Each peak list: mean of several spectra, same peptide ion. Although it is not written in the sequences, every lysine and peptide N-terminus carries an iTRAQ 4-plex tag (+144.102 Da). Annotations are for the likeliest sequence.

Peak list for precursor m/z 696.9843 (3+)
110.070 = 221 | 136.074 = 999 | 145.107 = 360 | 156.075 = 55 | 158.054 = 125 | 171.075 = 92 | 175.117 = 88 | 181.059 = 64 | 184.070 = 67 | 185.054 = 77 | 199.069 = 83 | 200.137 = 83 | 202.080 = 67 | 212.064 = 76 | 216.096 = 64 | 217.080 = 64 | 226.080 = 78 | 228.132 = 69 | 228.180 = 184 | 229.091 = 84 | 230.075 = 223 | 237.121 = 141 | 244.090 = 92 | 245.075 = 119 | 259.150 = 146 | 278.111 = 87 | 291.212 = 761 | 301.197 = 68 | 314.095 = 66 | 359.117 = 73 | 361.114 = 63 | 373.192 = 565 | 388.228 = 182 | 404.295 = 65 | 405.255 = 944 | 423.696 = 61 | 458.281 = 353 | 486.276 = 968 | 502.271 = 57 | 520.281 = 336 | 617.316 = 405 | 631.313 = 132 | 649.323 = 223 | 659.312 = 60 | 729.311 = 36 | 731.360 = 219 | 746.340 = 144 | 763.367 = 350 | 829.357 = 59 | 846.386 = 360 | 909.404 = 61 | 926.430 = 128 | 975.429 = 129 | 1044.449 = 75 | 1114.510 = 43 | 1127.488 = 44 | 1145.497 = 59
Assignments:
m/z 291.212: y1 +K
m/z 405.255: y2 +N
m/z 520.281: y3 +D
m/z 649.323: y4 +E
m/z 763.367: y5 +N
m/z 926.430: y6 +Y
m/z 1114.510: y8 +ST
m/z 259.150: b1 +N
m/z 373.192: b2 +N
m/z 486.276: b3 +I
m/z 617.316: b4 +M
m/z 731.360: b5 +N
m/z 846.386: b6 +D
m/z 975.429: b7 +E
m/z 388.228: y2-NH3
m/z 502.271: y3-H2O
m/z 631.313: y4-H2O
m/z 746.340: y5-NH3
m/z 909.404: y6-NH3
m/z 829.357: b6-NH3
m/z 1044.449: b8-H2O
m/z 1145.497: b9-H2O
m/z 458.281: a3
m/z 199.069: internal ES-H2O
m/z 200.137: internal NI-CO
m/z 202.080: internal ND-CO
m/z 216.096: internal NE-CO
m/z 217.080: internal ES
m/z 226.080: internal NE-H2O
m/z 228.132: internal NI
m/z 230.075: internal ND
m/z 244.090: internal NE
m/z 245.075: internal DE
m/z 278.111: internal YN
m/z 359.117: internal NDE
m/z 361.114: internal MND
m/z 136.074: imm. Y
m/z 145.107: whole tag
Best match: NNIMNDESTYNEDNK
Reliability: 0.99
PTMs: only the fixed ones
Theoretical neutral mass: 2087.9309 Da
Explained intensity: 85%
Bonds covered: 13 of 14
Organism: Plasmodium falciparum
Residues the ladder does not order: S8-T9

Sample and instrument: The sample was taken from Plasmodium falciparum. Note that fragmentation was by HCD.